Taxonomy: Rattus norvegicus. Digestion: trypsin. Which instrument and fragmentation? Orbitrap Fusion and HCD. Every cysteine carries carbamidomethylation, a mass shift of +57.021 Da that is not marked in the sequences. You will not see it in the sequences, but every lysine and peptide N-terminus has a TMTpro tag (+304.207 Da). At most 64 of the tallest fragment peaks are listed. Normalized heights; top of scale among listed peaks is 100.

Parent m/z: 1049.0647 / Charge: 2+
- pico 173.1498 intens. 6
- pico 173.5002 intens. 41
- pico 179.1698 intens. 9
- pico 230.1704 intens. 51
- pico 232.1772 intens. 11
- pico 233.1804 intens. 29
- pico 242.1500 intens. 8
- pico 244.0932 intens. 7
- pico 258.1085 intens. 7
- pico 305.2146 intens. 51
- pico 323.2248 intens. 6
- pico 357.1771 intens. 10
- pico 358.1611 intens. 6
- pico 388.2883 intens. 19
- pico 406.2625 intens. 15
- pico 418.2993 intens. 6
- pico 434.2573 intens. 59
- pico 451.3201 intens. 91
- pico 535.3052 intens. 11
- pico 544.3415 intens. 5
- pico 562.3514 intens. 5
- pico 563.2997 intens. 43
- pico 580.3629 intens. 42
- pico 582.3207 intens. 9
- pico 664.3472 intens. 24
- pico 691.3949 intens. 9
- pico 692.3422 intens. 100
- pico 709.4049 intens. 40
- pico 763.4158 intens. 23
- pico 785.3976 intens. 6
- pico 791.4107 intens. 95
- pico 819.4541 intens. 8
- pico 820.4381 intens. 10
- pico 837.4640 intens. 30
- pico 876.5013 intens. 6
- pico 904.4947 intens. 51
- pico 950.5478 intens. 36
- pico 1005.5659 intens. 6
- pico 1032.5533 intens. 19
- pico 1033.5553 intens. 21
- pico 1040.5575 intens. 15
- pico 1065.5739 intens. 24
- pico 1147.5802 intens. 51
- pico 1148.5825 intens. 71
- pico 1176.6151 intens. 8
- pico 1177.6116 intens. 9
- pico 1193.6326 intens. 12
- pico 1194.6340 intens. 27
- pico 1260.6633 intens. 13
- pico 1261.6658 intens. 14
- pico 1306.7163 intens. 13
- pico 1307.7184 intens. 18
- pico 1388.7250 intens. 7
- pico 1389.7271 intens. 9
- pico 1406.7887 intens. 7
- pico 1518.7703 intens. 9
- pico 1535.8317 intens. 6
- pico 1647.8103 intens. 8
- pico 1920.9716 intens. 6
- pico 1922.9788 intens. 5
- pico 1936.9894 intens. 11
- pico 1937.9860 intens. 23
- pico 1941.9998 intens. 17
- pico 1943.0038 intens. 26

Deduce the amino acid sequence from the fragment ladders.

Converting the precursor at m/z 1049.0647 (2+) to neutral mass gives 2096.115 Da.

For the y series, read from the C-terminus and start from water plus a proton (19.018):
y1 451.3201: +432.3023 = K(+304.21)
y2 580.3629: +129.0428 = E
y3 709.4049: +129.0420 = E
y4 837.4640: +128.0591 = Q
y5 950.5478: +113.0838 = L/I
y6 1065.5739: +115.0261 = D
y7 1193.6326: +128.0587 = Q
y8 1306.7163: +113.0837 = L/I
From the end of the y ladder to the whole peptide (MH+): 790.41 = a stretch of undetermined residues

b series | from N-terminus | start H+ (1.007):
b1 434.2573: +433.2500 = E with the terminal +304.21
b2 563.2997: +129.0424 = E
b3 692.3422: +129.0425 = E
b4 791.4107: +99.0685 = V
b5 904.4947: +113.0840 = L/I
b6 1032.5533: +128.0586 = Q
b7 1147.5802: +115.0269 = D
b8 1260.6633: +113.0831 = L/I
b9 1388.7250: +128.0617 = Q
From the last b ion to the whole peptide (MH+, less water): 690.39 = a stretch of undetermined residues

The peptide comes out as EEEVIQDIQEEK, calculated mass 2096.113 Da. Note that the steps do not separate L from I.

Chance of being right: 0.99
Labelled peaks:
242.15 int IQ
244.09 int QD
258.11 int QE
305.21 cleaved tag
357.18 int IQD
358.16 int EEV
406.26 a1
434.26 b1
451.32 y1
535.31 a2
562.35 y2-H2O
563.30 b2
580.36 y2
664.35 a3
691.39 y3-H2O
692.34 b3
709.40 y3
763.42 a4
791.41 b4
819.45 y4-H2O
820.44 y4-NH3
837.46 y4
876.50 a5
904.49 b5
950.55 y5
1032.55 b6
1033.56 b6 iso1
1040.56 precursor-NH3^2
1065.57 y6
1147.58 b7
1148.58 b7 iso1
1176.62 y7-NH3
1177.61 y7-NH3 iso1
1193.63 y7
1260.66 b8
1261.67 b8 iso1
1306.72 y8
1307.72 y8 iso1
1388.73 b9
1389.73 b9 iso1